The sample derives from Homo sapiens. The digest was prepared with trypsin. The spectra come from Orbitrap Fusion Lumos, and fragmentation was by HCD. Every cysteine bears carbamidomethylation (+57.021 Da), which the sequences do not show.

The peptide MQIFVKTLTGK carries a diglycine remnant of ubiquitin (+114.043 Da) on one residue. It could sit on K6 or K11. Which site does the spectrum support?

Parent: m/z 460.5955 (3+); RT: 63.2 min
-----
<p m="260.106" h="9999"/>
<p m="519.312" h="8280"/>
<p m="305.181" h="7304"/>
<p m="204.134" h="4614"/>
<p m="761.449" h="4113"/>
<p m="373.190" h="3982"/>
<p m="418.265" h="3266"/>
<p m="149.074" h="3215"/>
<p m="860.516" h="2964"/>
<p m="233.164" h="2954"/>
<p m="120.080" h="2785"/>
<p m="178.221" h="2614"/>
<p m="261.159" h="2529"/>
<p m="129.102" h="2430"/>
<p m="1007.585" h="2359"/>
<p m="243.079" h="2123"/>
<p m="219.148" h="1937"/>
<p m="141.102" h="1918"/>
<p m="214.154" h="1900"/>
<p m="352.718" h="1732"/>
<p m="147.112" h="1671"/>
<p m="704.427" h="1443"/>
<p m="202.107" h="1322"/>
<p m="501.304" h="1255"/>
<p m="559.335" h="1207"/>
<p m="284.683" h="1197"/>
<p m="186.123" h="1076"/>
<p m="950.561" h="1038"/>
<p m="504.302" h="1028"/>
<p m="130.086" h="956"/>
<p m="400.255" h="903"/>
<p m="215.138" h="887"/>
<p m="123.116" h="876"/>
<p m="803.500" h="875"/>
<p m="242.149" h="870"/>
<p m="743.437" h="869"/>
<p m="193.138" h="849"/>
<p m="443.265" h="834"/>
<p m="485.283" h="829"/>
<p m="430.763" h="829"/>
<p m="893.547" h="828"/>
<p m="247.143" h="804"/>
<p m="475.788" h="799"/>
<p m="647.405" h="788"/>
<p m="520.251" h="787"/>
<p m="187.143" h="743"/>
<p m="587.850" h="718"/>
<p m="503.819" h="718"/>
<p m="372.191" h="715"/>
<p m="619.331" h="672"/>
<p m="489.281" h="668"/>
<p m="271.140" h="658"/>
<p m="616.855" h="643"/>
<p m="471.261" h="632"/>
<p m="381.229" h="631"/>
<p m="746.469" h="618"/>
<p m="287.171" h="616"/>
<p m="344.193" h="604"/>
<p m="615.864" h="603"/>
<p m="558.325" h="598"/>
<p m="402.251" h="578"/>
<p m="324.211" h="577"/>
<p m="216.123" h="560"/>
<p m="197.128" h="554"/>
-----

Take y2 at 204.134, y3 at 305.181 and y5 at 519.312: this evidence fits K6 and not K11. The site is K6: MQIFVK[+114.0429]TLTGK.

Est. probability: 99%
Ion assignments:
b2: 260.106
y5: 519.312
y3: 305.181
y2: 204.134
y6: 761.449
b3: 373.190
y4: 418.265
y7: 860.516
int(IF-CO): 233.164
immonium F: 120.080
int(IF): 261.159
y1-H2O: 129.102
y8: 1007.585
b2-NH3: 243.079
int(FV-CO): 219.148
int(QI-CO): 214.154
y1: 147.112
y5-H2O: 501.304
y2-H2O: 186.123
y8(2+): 504.302
y1-NH3: 130.086
y4-H2O: 400.255
int(TL): 215.138
int(QI): 242.149
y6-H2O: 743.437
y7(2+): 430.763
int(FV): 247.143
b4: 520.251
int(TL-CO): 187.143
b5: 619.331
int(FVK[+114.0429]): 489.281
y6(2+): 381.229
y3-H2O: 287.171
int(K[+114.0429]T): 344.193
y10-H2O(2+): 615.864
int(K[+114.0429]TLT): 558.325
int(TL-H2O): 197.128